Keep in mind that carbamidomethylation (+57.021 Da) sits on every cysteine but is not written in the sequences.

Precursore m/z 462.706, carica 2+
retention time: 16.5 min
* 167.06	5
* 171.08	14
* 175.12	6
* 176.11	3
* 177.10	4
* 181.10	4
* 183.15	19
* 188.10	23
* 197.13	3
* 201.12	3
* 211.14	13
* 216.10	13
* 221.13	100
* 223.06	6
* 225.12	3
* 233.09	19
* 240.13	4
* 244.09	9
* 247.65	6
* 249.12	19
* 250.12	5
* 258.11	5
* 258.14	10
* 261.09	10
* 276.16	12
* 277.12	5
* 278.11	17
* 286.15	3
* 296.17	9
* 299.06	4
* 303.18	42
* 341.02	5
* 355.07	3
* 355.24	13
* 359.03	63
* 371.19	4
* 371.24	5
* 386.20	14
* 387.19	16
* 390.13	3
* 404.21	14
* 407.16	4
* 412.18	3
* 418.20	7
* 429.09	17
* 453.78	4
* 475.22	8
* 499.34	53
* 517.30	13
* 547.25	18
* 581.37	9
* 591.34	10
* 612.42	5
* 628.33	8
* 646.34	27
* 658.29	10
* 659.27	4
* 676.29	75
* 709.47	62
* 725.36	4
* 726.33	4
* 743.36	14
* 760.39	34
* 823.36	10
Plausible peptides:
- TFEEDQR (prob. 99%)
Molecular formula: C38H57N11O16
Calculated monoisotopic mass: 923.3985 Da
Bonds covered: 6 of 6
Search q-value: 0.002
Species: Aquifex aeolicus
Precursor neutral mass: 923.397 Da
Residues whose order the peaks leave open: none
Labelled peaks: y1 at 175.12 | a2 at 221.13 | b2 at 249.12 | y2-NH3 at 286.15 | y2 at 303.18 | y3 at 418.20 | y4 at 547.25 | y5-H2O at 658.29 | y5-NH3 at 659.27 | y5 at 676.29 | y6 at 823.36
Another precursor seems to contribute: YNEIQEK (2+), giving y2 at 276.16 | b2 at 278.11 | y3 at 404.21 | b3 at 407.16 | y4 at 517.30 | y5 at 646.34 | y6 at 760.39

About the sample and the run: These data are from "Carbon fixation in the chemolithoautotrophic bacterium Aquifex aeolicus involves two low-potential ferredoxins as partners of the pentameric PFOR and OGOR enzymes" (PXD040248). Sampled organism(s): Aquifex aeolicus. Sample conditions: strain: VF5; material: cells; medium: SME mineral medium with H2/CO2 and thiosulfate; time: late exponential phase; extract: soluble fraction. Proteolysis was carried out with trypsin. These are HCD spectra acquired on Q Exactive.